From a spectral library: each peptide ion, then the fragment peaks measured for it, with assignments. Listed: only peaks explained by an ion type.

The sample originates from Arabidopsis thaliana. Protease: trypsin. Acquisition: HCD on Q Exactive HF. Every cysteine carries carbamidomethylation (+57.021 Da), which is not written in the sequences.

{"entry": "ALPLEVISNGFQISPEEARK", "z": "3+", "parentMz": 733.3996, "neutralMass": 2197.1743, "MZ": [157.134,185.129,282.181,340.187,342.200,365.198,374.251,408.714,439.255,503.293,552.339,632.339,639.372,729.389,816.421,929.504,1057.563,1261.654], "intensity": [53,16,11,70,14,19,15,17,54,12,25,19,8,94,100,40,14,7], "assignment": ["a2","b2","b3","PLE internal","LEV internal","y6++","y3","y7++","PLEV internal","y4","PLEVI internal","y5","PLEVIS internal","y6","y7","y8","y9","y11"]}
Chance of being right: 99%

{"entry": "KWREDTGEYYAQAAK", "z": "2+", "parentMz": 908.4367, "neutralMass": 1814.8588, "MZ": [147.113,200.103,200.139,218.150,271.140,289.187,363.165,399.235,400.218,417.246,471.284,488.282,583.269,651.347,664.799,700.318,715.352,755.837,764.347,791.356,799.865,814.411,835.386,844.389,899.429,899.926,1002.465,1101.519,1137.532,1165.527,1300.592,1328.593,1345.596,1371.630,1399.629,1499.688,1527.687,1570.733,1598.726,1641.760,1669.766,1687.774], "intensity": [49,23,17,69,21,77,11,13,23,31,10,41,39,22,41,62,62,13,69,14,58,18,41,24,47,100,47,31,13,38,25,40,11,27,69,14,46,24,30,13,17,12], "assignment": ["y1","AQ internal","y2-H2O","y2","AQA internal","y3","YAQ internal","y4-H2O","y4-NH3","y4","b3","y5","b9++","y6","b10++","b11++","b5","b12-NH3++","b12++","b13-NH3++","b13++","y7","b14++","y14++","precursor-H2O++","precursor-NH3++","b8","y10","a9","b9","a10","b10","y12","a11","b11","a12","b12","a13","b13","a14","b14","y14"]}
Chance of being right: 99%

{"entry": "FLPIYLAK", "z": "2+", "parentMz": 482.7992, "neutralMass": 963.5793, "MZ": [147.113,183.149,200.139,201.123,211.144,218.150,233.165,249.160,261.160,277.155,331.234,348.193,352.721,374.208,390.239,487.291,494.297,558.329,607.381,704.434], "intensity": [20,49,5,4,36,23,100,11,15,13,16,5,45,54,4,24,51,13,23,91], "assignment": ["y1","LP-CO internal","y2-H2O","y2-NH3","LP internal","y2","a2","IY-CO internal","b2","IY internal","y3","YLA internal","y6++","PIY internal","IYL internal","LPIY internal","y4","PIYLA internal","y5","y6"]}
Chance of being right: 99%

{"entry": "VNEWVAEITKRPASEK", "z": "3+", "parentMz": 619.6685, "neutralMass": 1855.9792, "MZ": [143.118,147.113,159.092,169.097,171.113,186.124,197.092,214.119,216.098,244.093,288.136,300.155,316.128,326.135,343.162,430.172,515.309,531.278,579.827,615.348,664.881,687.379,749.406,757.921,815.475,822.442,879.463,916.522,1029.607,1158.647,1229.684,1328.750], "intensity": [16,25,34,23,15,20,23,63,13,26,13,13,13,12,35,18,21,22,26,92,100,17,13,56,16,45,34,51,29,24,48,15], "assignment": ["VA-CO internal","y1","imm W","PA internal","VA internal","a2","b2-NH3","b2","NE-CO internal","NE internal","EW-CO internal","VAE internal","EW internal","b3-NH3","b3","NEW internal","y9++","y5","y10++","y11++","y12++","y6","y13-NH3++","y13++","y7","y14++","y15++","y8","y9","y10","y11","y12"]}
Chance of being right: 99%

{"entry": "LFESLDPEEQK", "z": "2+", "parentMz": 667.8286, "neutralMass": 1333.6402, "MZ": [147.113,199.071,217.082,227.103,233.165,249.123,257.161,258.145,261.160,275.171,277.119,346.139,356.146,364.151,386.204,404.214,459.221,471.173,477.233,484.203,533.258,612.300,613.285,630.309,745.335,858.421,945.452,1056.484,1074.495], "intensity": [5,3,3,5,69,8,4,7,30,9,10,3,8,4,8,6,4,3,3,8,3,5,5,100,21,11,34,12,36], "assignment": ["y1","ES-H2O internal","ES internal","PE internal","a2","FE-CO internal","y2-H2O","y2-NH3","b2","y2","FE internal","FES-H2O internal","PEE internal","FES internal","y3-H2O","y3","b4-H2O","DPEE internal","b4","PEEQ internal","y4","y5-H2O","y5-NH3","y5","y6","y7","y8","y9-H2O","y9"]}
Chance of being right: 99%